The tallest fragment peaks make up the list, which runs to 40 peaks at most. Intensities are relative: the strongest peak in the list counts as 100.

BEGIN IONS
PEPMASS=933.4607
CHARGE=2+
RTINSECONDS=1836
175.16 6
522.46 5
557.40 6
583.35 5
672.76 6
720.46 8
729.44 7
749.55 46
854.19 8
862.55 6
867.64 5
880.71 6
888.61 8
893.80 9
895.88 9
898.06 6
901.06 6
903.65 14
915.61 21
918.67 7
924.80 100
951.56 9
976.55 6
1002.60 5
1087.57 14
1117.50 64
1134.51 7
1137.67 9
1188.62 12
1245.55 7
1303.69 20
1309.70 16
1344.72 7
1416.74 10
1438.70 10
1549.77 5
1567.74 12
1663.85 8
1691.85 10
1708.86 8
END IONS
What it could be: {"AAREED(cam)WSDKVLSFR": "fairly high"}
Molecular formula: C81H124N24O27
Calculated monoisotopic mass: 1864.9068 Da
Intensity explained: 70%
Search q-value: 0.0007
Measured neutral mass: 1864.907 Da
Residues whose order the peaks leave open: L12-F14
Interpreted peaks:
175.16  y1 +R
522.46  y4 +LSF
749.55  y6 +KV
951.56  y8 +SD
1137.67  y9 +W
1309.70  y10 +D(cam)
1438.70  y11 +E
1567.74  y12 +E
862.55  y13^2 +R
898.06  y14^2 +A
557.40  b5
729.44  b6 +D(cam)
915.61  b7 +W
1002.60  b8 +S
1117.50  b9 +D
1245.55  b10 +K
1344.72  b11 +V
672.76  b11^2
1691.85  b14 +LSF
1549.77  y12-H2O
1663.85  a14
924.80  precursor-H2O^2

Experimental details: Experimental condition: run type: fraction series; organism: Candidatus Nanohaloarchaeum antarcticus with Halorubrum lacusprofundi (enrichment co-culture); material: cells (whole cell protein extract); extract: SDS-PAGE gel slice, in-gel trypsin digest; fraction: gel slice below 52 kDa. Proteins were digested with trypsin. The spectra were recorded on Orbitrap Fusion Lumos. Fragment masses are of low resolution, good to about 0.5 m/z.